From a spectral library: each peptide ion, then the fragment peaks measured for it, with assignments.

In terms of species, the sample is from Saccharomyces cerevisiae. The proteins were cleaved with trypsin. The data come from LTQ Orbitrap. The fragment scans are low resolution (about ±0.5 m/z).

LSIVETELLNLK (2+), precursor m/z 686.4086
"260.23","8" (y2); "296.18","12" (b3-H2O); "314.15","6" (b3)
"357.32","13" (y3-NH3); "374.28","100" (y3); "385.19","9" (a4)
"411.07","9"; "413.19","13" (b4); "429.26","8"
"430.11","6"; "431.00","6"; "470.40","15" (y4-NH3)
"471.43","5" (y4-NH3+i); "487.42","52" (y4); "499.36","4"
"524.35","8" (b5-H2O); "542.32","13" (b5); "569.59","8"
"570.41","4"; "577.39","11"; "583.56","4"
"586.43","17" (y10²⁺); "594.58","5"; "600.55","35" (y5)
"605.43","4"; "607.48","6"; "613.42","7"
"614.59","8"; "618.24","4"; "622.12","8"
"623.11","6"; "625.27","10" (b6-H2O); "627.56","6"
"628.60","4"; "633.04","5"; "639.24","4"
"640.75","16"; "641.57","13"; "642.63","6"
"643.44","7" (b6); "645.52","4"; "647.53","4"
"649.57","11"; "650.39","26"; "651.23","4"
"654.72","8"; "655.60","11"; "656.85","6"
"659.56","8"; "661.75","4"; "662.57","6"
"663.40","15"; "664.20","23"; "665.34","15"
"666.32","5"; "667.62","44"; "668.57","63"
"670.01","8"; "670.99","31"; "672.04","13"
"673.10","12"; "674.50","29"; "676.08","18"
"676.84","24"; "677.46","52" (parent-H2O²⁺); "678.16","5"
"729.50","29" (y6); "734.85","5"; "736.10","5"
"743.26","7"; "754.30","33"; "768.63","4"
"772.39","14" (b7); "792.77","13"; "793.61","5"
"804.30","4"; "805.40","6"; "811.55","4"
"812.58","7" (y7-H2O); "829.94","8"; "830.55","59" (y7)
"866.83","6"; "867.43","58" (b8-H2O); "885.33","31" (b8)
"922.17","4"; "923.16","4"; "941.57","14" (y8-H2O)
"954.69","8"; "959.58","97" (y8); "962.28","11"
"979.91","9"; "980.53","71" (b9-H2O); "998.39","65" (b9)
"1040.62","10" (y9-H2O); "1058.61","64" (y9); "1094.56","8" (b10-H2O)
"1112.51","23" (b10); "1171.65","16" (y10); "1207.52","8"
"1225.66","19" (b11)
ID confidence: high, 99%

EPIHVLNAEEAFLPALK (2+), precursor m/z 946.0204
"428.36","29" (y4); "429.35","4" (y4+i); "459.29","5" (b4-H2O)
"523.55","1"; "530.45","3"; "541.46","12" (y5)
"542.41","1" (y5+i); "558.36","12" (b5-H2O); "559.38","2" (b5-H2O+i)
"576.34","1"; "593.43","2"; "667.27","3"
"671.44","10" (b6-H2O or y6-NH3); "672.45","1"; "688.50","6" (y6)
"689.57","2"; "723.54","4"; "759.56","6" (y7)
"760.46","2" (y7+i); "776.71","32" (y14²⁺); "785.45","6" (b7-H2O)
"786.50","2"; "799.36","1"; "807.67","1"
"816.54","1"; "821.62","1"; "832.93","3" (y15²⁺)
"833.70","2"; "856.52","6" (b8-H2O); "857.71","2" (b8-H2O+i)
"864.09","3"; "864.93","1"; "873.08","2"
"874.35","2"; "881.66","4" (y16²⁺); "882.47","1"
"888.53","4" (y8); "889.58","2" (y8+i); "902.71","1"
"910.79","1"; "915.53","4"; "917.62","1"
"918.95","2"; "921.76","1"; "924.15","3"
"924.92","1"; "927.38","5"; "928.53","25"
"929.22","5"; "931.67","2"; "937.08","100" (parent-H2O²⁺)
"937.71","19"; "938.51","1"; "985.63","4" (b9-H2O)
"1003.77","1"; "1017.59","7" (y9); "1018.55","1" (y9+i)
"1088.62","6" (y10); "1089.81","1" (y10+i); "1114.55","6" (b10-H2O)
"1115.65","2"; "1124.41","2"; "1132.74","1"
"1174.60","1"; "1185.58","7"; "1186.79","3"
"1202.70","12" (y11); "1203.69","5" (b11); "1290.12","1"
"1315.06","2"; "1315.82","16" (y12); "1316.74","9" (y12+i)
"1332.67","14" (b12-H2O); "1333.81","5"; "1350.73","4" (b12)
"1351.77","1" (b12+i); "1414.82","6" (y13); "1415.80","3" (y13+i)
"1445.22","2"; "1445.83","40" (b13-H2O); "1446.76","21"
"1463.77","10" (b13); "1464.86","4" (b13+i); "1551.70","2"
"1552.98","1"; "1613.79","2"; "1614.85","2"
"1726.75","2"; "1727.76","2"; "1745.05","1"
ID confidence: high, 99%